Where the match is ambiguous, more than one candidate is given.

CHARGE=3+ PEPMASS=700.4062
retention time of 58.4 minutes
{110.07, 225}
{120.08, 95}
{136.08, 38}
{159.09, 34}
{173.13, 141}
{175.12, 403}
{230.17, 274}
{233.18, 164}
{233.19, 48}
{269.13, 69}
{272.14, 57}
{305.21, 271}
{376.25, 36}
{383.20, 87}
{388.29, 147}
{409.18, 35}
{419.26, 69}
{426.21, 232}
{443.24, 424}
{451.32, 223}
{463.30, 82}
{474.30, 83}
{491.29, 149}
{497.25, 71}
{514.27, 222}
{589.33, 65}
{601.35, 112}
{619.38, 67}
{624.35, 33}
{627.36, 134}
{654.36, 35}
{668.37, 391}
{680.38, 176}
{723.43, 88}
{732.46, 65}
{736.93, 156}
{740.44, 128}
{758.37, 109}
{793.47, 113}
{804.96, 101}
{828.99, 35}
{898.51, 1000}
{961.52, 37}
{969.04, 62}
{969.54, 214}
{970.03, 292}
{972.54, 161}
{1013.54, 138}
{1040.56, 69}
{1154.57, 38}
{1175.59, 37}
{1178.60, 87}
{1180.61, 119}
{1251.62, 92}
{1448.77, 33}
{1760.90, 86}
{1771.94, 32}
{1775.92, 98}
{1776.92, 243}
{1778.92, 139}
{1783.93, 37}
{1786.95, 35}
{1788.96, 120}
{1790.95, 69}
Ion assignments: {"175.12": "y1 +R", "443.24": "y4 +PGN", "514.27": "y5 +A", "627.36": "y6 +L", "740.44": "y7 +L", "898.51": "y9 +GT", "1013.54": "y10 +D", "723.43": "y11^2 +K(+304.21)", "804.96": "y12^2 +Y", "491.29": "b1 +(+304.21)-W", "654.36": "b2 +Y", "601.35": "b4^2 +K(+304.21)D", "680.38": "b6^2 +GT", "736.93": "b7^2 +L", "793.47": "b8^2 +L", "828.99": "b9^2 +A", "272.14": "y2-NH3", "426.21": "y4-NH3", "497.25": "y5-NH3", "463.30": "a1", "269.13": "int. PGN", "136.08": "Y immonium", "159.09": "W immonium", "305.21": "whole tag"}
Peptide: (+304.21)-WYK(+304.21)DGTLLAPGNR
Match confidence: 99%
Molecular formula: C84[13C]14H153N21[15N]4O25 | Theoretical neutral mass: 2098.1821 Da | Matched intensity: 49% | Bond coverage: 9 of 12 | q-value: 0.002 | From protein: Obscurin (Obscn, A2AAJ9) | Taxon: Mus musculus | Residues whose order the peaks leave open: G5-T6, P10-N12

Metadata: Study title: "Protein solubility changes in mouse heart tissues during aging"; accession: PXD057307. Taxonomy: Mus musculus. The study examines how protein solubility changes in mouse heart tissue with aging, profiling soluble and insoluble protein fractions. Samples from different ages were labeled with 18-plex TMT, pooled and fractionated, so each run holds all conditions. The peptides result from digestion with trypsin. MS instrument: Q Exactive HF | fragmentation: HCD.